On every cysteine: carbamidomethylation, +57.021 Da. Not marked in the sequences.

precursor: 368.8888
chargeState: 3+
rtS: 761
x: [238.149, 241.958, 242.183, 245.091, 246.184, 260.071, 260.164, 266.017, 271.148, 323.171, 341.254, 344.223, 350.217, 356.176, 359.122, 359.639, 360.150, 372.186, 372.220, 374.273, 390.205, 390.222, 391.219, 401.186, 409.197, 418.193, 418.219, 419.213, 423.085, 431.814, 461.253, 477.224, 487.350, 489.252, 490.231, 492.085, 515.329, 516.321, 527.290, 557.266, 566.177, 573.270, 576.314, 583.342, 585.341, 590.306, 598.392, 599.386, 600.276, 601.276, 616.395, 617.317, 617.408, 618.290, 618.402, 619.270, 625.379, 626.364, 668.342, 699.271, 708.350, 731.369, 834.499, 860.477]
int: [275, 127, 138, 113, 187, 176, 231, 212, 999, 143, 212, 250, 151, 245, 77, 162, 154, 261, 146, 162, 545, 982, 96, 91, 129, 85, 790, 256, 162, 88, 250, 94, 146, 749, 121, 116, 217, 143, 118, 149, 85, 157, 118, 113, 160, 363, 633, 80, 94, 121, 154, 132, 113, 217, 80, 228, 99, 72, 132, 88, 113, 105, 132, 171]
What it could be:
#1 RNFAELKVK	very strong, 99%
Molecular formula: C50H85N15O13; Calculated mass: 1103.6451 Da; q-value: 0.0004; Neutral mass: 1103.645 Da
Ions assigned: 271.15 [b2]; 390.22 [a3]; 418.22 [b3]; 489.25 [b4]; 598.39 [y5-H2O]; 344.22 [y6++]; 618.29 [b5]; 341.25 [int LKV]; 246.18 [y2]; 374.27 [y3]; 616.40 [y5]; 487.35 [y4]; 242.18 [int LK]; 834.50 [y7]; 601.28 [b5-NH3]; 731.37 [b6]; 600.28 [b5-H2O]; 401.19 [b3-NH3]

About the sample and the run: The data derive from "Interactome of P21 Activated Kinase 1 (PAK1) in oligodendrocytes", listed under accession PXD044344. Sampled organism(s): Rattus norvegicus. Sample conditions: material: primary oligodendrocyte culture cells; treatment: anti-PAK1 immunoprecipitation; time: 4 days in vitro; extract: PAK1 immunoprecipitate, in-gel trypsin digest. The protease used was trypsin. Spectra were acquired on timsTOF Pro.